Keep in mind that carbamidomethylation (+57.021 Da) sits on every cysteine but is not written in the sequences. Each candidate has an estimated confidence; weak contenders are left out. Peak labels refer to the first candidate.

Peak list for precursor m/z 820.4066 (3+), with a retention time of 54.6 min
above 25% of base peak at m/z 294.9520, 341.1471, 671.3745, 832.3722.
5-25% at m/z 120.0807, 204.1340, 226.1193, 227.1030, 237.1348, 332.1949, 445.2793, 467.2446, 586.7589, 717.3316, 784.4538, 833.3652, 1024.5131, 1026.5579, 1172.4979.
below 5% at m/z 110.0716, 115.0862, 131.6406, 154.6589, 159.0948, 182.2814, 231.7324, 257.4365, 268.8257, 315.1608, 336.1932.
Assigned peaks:
- y6, 671.3745
- b7, 832.3722
- internal-DPQ, 341.1471
- y9, 1026.5579
- b6, 717.3316
- immonium F, 120.0807
- b10, 1172.4979
- b4, 467.2446
- b10²⁺, 586.7589
- y7, 784.4538
- b2, 237.1348
- y3, 332.1949
- y4, 445.2793
- y2, 204.1340
- internal-PE, 227.1030
- internal-PQ, 226.1193
- y3-NH3, 315.1608
- y6²⁺, 336.1932
- immonium H, 110.0716
Candidate: HVMVYSDPQDLFNQIPELQGK via the M+1 peak - 65%; else HVMVYSDPQDLFN[Deamidated]QIPELQGK - 10%; else HVMVYSDPQDLFNQ[Deamidated]IPELQGK - 10%; else HVMVYSDPQ[Deamidated]DLFNQIPELQGK - 5%

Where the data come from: The specimen is from Homo sapiens. Digested with trypsin. The technique used to fragment the peptides was HCD.